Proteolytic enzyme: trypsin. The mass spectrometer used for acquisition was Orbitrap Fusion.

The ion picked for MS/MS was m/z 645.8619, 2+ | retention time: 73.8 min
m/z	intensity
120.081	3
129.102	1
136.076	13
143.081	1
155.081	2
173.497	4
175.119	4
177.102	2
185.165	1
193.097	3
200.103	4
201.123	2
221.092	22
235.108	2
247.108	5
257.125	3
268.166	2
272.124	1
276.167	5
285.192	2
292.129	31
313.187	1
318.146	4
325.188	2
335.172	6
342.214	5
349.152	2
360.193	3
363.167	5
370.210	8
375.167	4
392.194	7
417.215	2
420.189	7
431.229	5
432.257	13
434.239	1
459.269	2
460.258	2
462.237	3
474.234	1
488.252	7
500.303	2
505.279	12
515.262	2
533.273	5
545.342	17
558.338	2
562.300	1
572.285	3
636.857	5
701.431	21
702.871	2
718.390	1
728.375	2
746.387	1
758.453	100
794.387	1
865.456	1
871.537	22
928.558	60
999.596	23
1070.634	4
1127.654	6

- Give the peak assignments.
    136.076 immonium Y
  143.081 AA internal
  175.119 y1
  193.097 a2
  200.103 GAA internal
  201.123 VT internal
  221.092 b2
  257.125 GAAG internal
  276.167 y2
  292.129 b3
  313.187 AAGL internal
  335.172 a4
  342.214 y7-H2O²⁺
  363.167 b4
  392.194 a5
  420.189 b5
  432.257 y4
  500.303 y11²⁺
  505.279 a6
  515.262 b6-H2O
  533.273 b6
  545.342 y5
  572.285 b7-H2O
  636.857 prec-H2O²⁺
  701.431 y7
  718.390 a9
  728.375 b9-H2O
  746.387 b9
  758.453 y8
  871.537 y9
  928.558 y10
  999.596 y11
  1070.634 y12
  1127.654 y13

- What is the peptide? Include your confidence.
  1. YGAAGLGGVLGVTR - 99%

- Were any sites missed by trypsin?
  No site was missed.

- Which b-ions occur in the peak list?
  b2, b3, b4, b5, b6 and b9.

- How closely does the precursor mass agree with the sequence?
  From the calculated m/z, 645.8619, an error of 0.0 ppm follows.

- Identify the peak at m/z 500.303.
  The signal at m/z 500.303 is annotated y11²⁺: the last 11 residues (AGLGGVLGVTR), charge 2+.